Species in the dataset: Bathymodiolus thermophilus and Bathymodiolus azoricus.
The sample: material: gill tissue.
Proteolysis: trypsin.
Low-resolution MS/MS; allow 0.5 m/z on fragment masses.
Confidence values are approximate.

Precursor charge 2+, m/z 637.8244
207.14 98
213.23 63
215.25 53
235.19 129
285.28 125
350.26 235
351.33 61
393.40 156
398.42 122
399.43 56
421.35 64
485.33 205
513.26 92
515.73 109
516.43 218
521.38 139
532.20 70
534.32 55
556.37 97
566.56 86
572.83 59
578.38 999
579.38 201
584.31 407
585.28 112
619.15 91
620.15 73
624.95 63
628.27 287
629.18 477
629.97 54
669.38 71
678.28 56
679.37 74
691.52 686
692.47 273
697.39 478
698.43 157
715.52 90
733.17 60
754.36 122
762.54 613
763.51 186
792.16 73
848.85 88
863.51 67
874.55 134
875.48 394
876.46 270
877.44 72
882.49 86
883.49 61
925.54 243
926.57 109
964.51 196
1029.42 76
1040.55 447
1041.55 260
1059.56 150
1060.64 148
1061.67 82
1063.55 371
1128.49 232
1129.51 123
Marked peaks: 207.14 a_2; 235.19 b_2; 350.26 b_3; 351.33 b_3 M+1; 393.40 y_3; 485.33 a_4; 513.26 b_4; 521.38 y_4; 556.37 y_10²⁺ or a_5; 578.38 y_5; 579.38 y_5 M+1; 584.31 b_5; 585.28 b_5 M+1; 629.18 precursor-H2O²⁺; 669.38 a_6; 679.37 b_6-H2O; 691.52 y_6; 692.47 y_6 M+1; 697.39 b_6; 698.43 b_6 M+1; 754.36 b_7; 762.54 y_7; 763.51 y_7 M+1; 882.49 b_8; 883.49 b_8 M+1; 925.54 y_8; 926.57 y_8 M+1; 1029.42 b_9; 1040.55 y_9; 1041.55 y_9 M+1; 1128.49 b_10; 1129.51 b_10 M+1
Rank 1: YADYAIGQFVK
Certainty: 0.99
PTMs: none | Elemental formula: C61H87N13O17 | Precursor mass error: -0.0 ppm | Explained intensity: 66% | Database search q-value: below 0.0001 | Precursor neutral mass: 1273.634 Da | Residues the ladder does not order: Y1-A2